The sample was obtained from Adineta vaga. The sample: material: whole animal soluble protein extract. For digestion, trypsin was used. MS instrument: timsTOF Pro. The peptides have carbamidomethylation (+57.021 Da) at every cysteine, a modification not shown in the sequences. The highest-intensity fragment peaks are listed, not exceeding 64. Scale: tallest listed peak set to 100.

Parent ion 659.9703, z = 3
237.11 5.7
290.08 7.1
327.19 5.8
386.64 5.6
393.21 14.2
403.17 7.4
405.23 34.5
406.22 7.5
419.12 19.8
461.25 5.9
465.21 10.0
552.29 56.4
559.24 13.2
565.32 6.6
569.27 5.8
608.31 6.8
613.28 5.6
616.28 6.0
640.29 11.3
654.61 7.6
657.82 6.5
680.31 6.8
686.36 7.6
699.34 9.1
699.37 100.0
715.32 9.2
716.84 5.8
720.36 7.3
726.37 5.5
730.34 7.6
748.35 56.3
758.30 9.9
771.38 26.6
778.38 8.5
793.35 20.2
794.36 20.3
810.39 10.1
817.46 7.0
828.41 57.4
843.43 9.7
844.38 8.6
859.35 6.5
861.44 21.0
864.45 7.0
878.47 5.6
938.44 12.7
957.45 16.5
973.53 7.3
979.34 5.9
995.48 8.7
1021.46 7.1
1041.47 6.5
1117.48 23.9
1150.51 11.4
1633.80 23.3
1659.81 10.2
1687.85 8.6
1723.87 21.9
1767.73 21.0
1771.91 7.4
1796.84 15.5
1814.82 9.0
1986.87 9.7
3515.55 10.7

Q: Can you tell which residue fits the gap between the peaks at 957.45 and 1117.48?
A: The observed gap, 160.03, agrees with the residue mass of cysteine (C) with carbamidomethylation, 160.03.

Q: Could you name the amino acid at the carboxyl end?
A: Arginine, written R.

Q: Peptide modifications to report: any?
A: None to report.

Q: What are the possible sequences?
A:
#1 YKTPEEICEEFFMVR - 0.90

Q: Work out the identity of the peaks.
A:
405.23 y_3
552.29 y_4
699.37 y_5
828.41 y_6
957.45 y_7
1117.48 y_8
559.24 y_8^2+
680.31 y_10^2+
793.35 y_12^2+
1814.82 y_14
393.21 b_3
748.35 b_6
861.44 b_7
1021.46 b_8
1150.51 b_9
640.29 b_10^2+
810.39 y_6-H2O
1796.84 y_14-H2O
730.34 b_6-H2O
843.43 b_7-H2O
419.12 CEE internal
758.30 PEEICE internal